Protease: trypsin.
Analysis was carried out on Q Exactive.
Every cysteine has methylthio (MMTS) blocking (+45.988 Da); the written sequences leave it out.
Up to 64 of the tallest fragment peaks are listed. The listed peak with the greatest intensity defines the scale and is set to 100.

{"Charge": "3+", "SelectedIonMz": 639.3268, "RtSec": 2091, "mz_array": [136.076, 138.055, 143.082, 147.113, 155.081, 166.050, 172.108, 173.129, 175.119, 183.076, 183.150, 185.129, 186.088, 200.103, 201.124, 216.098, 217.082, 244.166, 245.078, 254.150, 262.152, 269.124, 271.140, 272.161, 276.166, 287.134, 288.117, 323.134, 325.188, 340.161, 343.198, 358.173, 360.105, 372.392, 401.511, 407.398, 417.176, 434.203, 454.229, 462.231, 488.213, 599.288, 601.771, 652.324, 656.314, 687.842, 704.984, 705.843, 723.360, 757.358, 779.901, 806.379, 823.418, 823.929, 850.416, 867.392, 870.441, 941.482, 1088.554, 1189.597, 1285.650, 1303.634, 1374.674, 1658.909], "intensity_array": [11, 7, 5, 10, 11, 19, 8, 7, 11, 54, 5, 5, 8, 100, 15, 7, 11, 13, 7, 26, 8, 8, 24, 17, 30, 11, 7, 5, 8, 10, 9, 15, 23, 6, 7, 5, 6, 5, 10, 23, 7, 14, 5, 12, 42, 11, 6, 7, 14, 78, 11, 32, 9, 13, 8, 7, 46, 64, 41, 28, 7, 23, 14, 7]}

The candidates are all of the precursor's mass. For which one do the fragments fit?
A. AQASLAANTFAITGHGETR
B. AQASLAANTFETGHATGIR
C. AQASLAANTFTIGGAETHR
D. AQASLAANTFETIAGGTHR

Candidate A.

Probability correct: 99%
Fragment assignments:
- 175.119: y_1
- 276.166: y_2
- 462.231: y_4
- 599.288: y_5
- 656.314: y_6
- 757.358: y_7
- 870.441: y_8
- 941.482: y_9
- 1088.554: y_10
- 1189.597: y_11
- 1303.634: y_12
- 652.324: y_12 2+
- 1374.674: y_13
- 687.842: y_13 2+
- 723.360: y_14 2+
- 779.901: y_15 2+
- 823.418: y_16 2+
- 200.103: b_2
- 271.140: b_3
- 358.173: b_4
- 850.416: y_17-NH3 2+
- 183.076: b_2-NH3
- 340.161: b_4-H2O
- 454.229: b_5-NH3
- 172.108: a_2
- 143.082: int. AA
- 173.129: int. SL-CO
- 185.129: int. LA
- 186.088: int. AN
- 201.124: int. SL
- 216.098: int. NT
- 254.150: int. ASL-H2O
- 269.124: int. QAS-H2O
- 272.161: int. ASL
- 287.134: int. QAS
- 288.117: int. GET
- 343.198: int. ASLA
- 434.203: int. ANTF